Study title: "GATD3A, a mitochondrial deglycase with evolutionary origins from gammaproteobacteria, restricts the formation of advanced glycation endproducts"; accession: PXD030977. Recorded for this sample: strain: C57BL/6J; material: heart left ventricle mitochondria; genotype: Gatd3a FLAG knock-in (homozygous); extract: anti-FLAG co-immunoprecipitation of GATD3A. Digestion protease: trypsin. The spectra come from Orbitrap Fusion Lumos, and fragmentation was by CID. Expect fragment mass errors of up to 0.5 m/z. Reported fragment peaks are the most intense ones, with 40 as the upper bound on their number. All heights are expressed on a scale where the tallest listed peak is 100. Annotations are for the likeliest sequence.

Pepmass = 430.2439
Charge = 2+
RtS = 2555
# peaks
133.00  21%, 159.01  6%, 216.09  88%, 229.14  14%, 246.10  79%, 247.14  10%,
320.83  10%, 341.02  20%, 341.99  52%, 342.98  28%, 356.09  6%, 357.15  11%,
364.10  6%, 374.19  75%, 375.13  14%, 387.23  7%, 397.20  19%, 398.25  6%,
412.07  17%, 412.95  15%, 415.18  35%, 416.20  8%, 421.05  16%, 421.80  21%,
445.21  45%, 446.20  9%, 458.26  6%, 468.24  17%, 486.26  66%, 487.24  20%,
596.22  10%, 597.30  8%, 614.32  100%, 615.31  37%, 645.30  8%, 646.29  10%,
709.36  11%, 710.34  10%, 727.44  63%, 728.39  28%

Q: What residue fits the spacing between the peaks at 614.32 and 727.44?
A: Taking the difference yields 113.12, in agreement with leucine or isoleucine (L/I), residue mass 113.08.

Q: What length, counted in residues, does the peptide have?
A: Residues: 8.

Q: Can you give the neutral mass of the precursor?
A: Subtract 1.00728 from the m/z and multiply the result by 2: 858.473 Da.

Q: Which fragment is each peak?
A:
m/z 133.00: y1
m/z 229.14: y2-NH3
m/z 246.10: y2
m/z 356.09: y3-H2O
m/z 357.15: y3-NH3
m/z 374.19: y3
m/z 375.13: y3 M+1
m/z 387.23: a4
m/z 397.20: b4-H2O
m/z 398.25: b4-H2O M+1
m/z 415.18: b4
m/z 416.20: b4 M+1
m/z 421.05: parent-H2O 2+
m/z 445.21: y4
m/z 446.20: y4 M+1
m/z 458.26: a5
m/z 468.24: b5-H2O
m/z 486.26: b5
m/z 487.24: b5 M+1
m/z 596.22: b6-H2O
m/z 614.32: b6
m/z 615.31: b6 M+1
m/z 645.30: y6
m/z 709.36: b7-H2O
m/z 727.44: b7

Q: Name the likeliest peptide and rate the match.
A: ITSLAQLN (prob. 0.90)